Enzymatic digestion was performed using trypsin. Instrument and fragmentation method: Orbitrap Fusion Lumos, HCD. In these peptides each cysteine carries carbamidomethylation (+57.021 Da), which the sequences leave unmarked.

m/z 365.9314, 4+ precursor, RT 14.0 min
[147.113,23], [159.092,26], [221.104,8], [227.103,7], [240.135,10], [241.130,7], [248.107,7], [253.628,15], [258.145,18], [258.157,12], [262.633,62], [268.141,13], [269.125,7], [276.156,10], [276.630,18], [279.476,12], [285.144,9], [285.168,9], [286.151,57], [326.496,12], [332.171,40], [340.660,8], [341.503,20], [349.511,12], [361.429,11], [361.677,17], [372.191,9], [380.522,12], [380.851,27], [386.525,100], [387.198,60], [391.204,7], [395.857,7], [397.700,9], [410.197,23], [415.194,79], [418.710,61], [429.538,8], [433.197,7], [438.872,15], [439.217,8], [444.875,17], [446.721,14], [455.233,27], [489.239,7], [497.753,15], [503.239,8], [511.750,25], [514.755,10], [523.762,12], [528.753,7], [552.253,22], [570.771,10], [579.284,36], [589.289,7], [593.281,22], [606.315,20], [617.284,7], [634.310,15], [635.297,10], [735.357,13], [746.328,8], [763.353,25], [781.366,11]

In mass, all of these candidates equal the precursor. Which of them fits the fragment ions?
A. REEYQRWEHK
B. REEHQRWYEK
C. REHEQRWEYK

B, which is REEHQRWYEK.

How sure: high, 99%
Peaks accounted for:
ion	m/z
y1	147.113
imm W	159.092
y2-H2O	258.145
a2	258.157
b2-H2O	268.141
b2-NH3	269.125
y2	276.156
b4^2+	276.630
b6^3+	279.476
internal QR	285.168
b2	286.151
b5^2+	340.660
b7^3+	341.503
y7^3+	349.511
precursor-H2O^4+	361.429
precursor-NH3^4+	361.677
a3	387.198
y5^2+	391.204
b8^3+	395.857
b6-NH3^2+	410.197
b3	415.194
b6^2+	418.710
b9^3+	438.872
y3	439.217
y6-NH3^2+	446.721
y6^2+	455.233
b7-NH3^2+	503.239
b7^2+	511.750
y7-H2O^2+	514.755
y7^2+	523.762
b4	552.253
y8-H2O^2+	579.284
b8^2+	593.281
internal QRWY	634.310
internal RWYE	635.297